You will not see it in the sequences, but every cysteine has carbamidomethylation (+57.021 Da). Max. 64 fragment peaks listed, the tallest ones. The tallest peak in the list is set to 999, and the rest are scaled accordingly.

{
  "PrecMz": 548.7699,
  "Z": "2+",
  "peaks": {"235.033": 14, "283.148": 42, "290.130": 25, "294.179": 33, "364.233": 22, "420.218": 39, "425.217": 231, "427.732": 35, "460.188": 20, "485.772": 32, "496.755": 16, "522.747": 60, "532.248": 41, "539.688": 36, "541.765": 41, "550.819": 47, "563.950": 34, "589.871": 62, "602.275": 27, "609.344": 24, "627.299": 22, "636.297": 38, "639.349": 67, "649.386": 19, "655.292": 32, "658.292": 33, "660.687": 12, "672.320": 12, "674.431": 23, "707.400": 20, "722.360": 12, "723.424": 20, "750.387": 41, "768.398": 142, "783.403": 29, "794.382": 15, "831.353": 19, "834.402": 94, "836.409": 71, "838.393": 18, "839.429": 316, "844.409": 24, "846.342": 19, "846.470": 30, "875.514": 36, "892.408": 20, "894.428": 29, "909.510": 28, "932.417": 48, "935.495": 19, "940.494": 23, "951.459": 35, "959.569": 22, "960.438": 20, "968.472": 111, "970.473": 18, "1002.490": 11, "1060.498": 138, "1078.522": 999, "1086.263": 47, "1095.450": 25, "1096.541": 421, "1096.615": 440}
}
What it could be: {"QEAEK[+86.0368]MFK": "fairly high"}
Mods: hydroxyisobutyrylation on K5 | Theoretical neutral mass: 1095.5270 Da | Precursor error: -1.6 ppm | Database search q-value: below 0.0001 | Protein: U2 small nuclear ribonucleoprotein A' (Snrpa1, P57784) | Organism: Mus musculus | Measured neutral mass: 1095.525 Da | Stretches of unproven order: F7-K8
Peaks accounted for: 294.179 y2, 425.217 y3, 639.349 y4, 768.398 y5, 839.429 y6, 420.218 y6^2, 968.472 y7, 672.320 b5, 750.387 y5-H2O, 951.459 y7-NH3, 655.292 b5-NH3, 932.417 b7-H2O

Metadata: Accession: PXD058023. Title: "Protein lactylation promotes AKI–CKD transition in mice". The sample was taken from Mus musculus. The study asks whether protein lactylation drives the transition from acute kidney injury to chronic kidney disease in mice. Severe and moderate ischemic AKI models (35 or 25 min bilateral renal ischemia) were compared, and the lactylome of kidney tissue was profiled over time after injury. Recorded for this sample: material: kidney. Enzymatic digestion was performed using trypsin. The peptides were measured on timsTOF Pro. These are deconvoluted peaks, so an ion of higher charge, the precursor included, can appear at its 1+ m/z.